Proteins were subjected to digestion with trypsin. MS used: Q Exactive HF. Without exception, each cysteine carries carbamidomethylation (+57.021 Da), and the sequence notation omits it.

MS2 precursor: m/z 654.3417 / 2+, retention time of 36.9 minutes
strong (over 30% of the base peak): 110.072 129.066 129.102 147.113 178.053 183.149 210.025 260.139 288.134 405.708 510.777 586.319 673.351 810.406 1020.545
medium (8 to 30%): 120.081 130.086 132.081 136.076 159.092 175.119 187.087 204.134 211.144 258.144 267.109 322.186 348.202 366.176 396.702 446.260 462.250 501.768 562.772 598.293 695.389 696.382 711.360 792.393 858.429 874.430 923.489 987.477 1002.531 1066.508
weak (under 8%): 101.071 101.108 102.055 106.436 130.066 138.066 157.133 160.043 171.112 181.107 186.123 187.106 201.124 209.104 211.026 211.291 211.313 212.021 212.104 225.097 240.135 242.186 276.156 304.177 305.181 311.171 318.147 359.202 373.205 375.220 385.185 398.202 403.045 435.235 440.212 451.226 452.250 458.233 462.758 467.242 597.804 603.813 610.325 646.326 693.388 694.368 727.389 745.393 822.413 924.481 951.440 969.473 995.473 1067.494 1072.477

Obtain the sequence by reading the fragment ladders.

At charge 2+, a precursor m/z of 654.3417 gives a neutral mass of 1306.669 Da.

y ions in order from the C-terminus, measured from water plus a proton (19.018):
y1 147.113: +128.095 = K
y2 276.156: +129.043 = E
y3 375.220: +99.064 = V
y5 586.319: +211.099 = a gap, perhaps N + P
y6 673.351: +87.032 = S
y7 810.406: +137.055 = H
y8 923.489: +113.083 = L/I
y9 1020.545: +97.056 = P
Gap from the last y ion to MH+: 287.13 = a gap, perhaps M + R, or T + W

Starting from a proton (1.007), the b series reads from the N-terminus:
b2 288.134: +287.127 = a gap, perhaps M + R, or T + W
b3 385.185: +97.051 = P

What the steps support is <287.127>PLHS<211.099>VEK; they leave the rest open. Leu and Ile weigh the same, so both are written L.

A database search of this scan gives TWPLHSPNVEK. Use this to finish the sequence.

- TW: calculated 287.127, observed 287.127
- PN: calculated 211.096, observed 211.099
Total: 1306.667 Da calculated, 1306.669 Da from the precursor.

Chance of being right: 99%
Annotation: 101.108 imm(K); 102.055 imm(E); 110.072 imm(H); 129.102 y(1)-H2O; 130.086 y(1)-NH3; 147.113 y(1); 159.092 imm(W); 183.149 internal PL-CO; 211.144 internal PL; 212.104 internal PN; 225.097 internal HS; 258.144 y(2)-H2O; 260.139 a(2); 276.156 y(2); 288.134 b(2); 311.171 internal PNV; 348.202 internal PLH; 375.220 y(3); 385.185 b(3); 396.702 y(7)-H2O 2+; 398.202 internal SPNV; 405.708 y(7) 2+; 435.235 internal PLHS; 440.212 internal PNVE; 462.250 y(8) 2+; 501.768 y(9)-H2O 2+; 510.777 y(9) 2+; 586.319 y(5); 603.813 y(10) 2+; 646.326 internal PLHSPN; 673.351 y(6); 792.393 y(7)-H2O; 810.406 y(7); 923.489 y(8); 1002.531 y(9)-H2O; 1020.545 y(9)